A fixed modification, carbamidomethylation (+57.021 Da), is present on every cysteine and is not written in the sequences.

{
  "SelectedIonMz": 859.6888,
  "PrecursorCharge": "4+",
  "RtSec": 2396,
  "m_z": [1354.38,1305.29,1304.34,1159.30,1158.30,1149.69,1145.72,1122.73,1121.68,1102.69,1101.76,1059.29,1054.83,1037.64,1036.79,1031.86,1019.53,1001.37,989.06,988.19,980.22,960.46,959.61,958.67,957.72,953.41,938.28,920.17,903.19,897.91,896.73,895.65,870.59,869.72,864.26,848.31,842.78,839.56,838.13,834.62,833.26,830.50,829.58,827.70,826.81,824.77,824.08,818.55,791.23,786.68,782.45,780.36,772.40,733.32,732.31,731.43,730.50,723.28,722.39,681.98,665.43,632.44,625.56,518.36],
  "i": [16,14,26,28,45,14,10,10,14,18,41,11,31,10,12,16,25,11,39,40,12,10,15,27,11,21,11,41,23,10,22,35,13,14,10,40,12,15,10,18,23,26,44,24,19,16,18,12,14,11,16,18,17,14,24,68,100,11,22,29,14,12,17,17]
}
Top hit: ISLFCNVDKDAVVTNLDAPELYEVPLMLEK
Confidence: 90%
Calculated monoisotopic mass: 3434.7353 Da
Intensity explained: 36%
Backbone bonds with an ion: 11 of 29
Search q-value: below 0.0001
Protein: CTP synthase (pyrG, A0AAC9QYV7)
Position in protein: 227-256
Taxon: Eubacterium limosum
Observed mass: 3434.726 Da
Stretches of unproven order: I1-V7, D8-A11, T14-L16, A18-E20, P25-K30
Peak annotations: 730.50 [y6] | 1158.30 [b21(2+)] | 829.58 [y7] | 1101.76 [b20(2+)] | 988.19 [y17(2+)] | 895.65 [b16(2+)] | 681.98 [b12(2+)] | 958.67 [y8] | 1304.34 [b23(2+)] | 830.50 [y7 isotope] | 953.41 [b17(2+)] | 834.62 [b7] | 959.61 [y8 isotope] | 1121.68 [y9] | 632.44 [b11(2+)]

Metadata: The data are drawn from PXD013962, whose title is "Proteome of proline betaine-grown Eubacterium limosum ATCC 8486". Source species: Eubacterium limosum. Anaerobic cultures harvested at OD600 0.45; cryogrinding, RIPA and urea/thiourea lysis, TCA precipitation, trypsin digestion; 2D LC (high-pH C18, 8 fractions, then low-pH C18) on Orbitrap Fusion with CID/ETD ion-trap MS2. Recorded for this sample: strain: ATCC 8486; material: cells; medium: defined medium with 50 mM proline betaine; treatment: growth substrate proline betaine. Digestion was done with trypsin. The instrument in this experiment was Orbitrap Fusion. The fragment scans are low resolution (about ±0.5 m/z).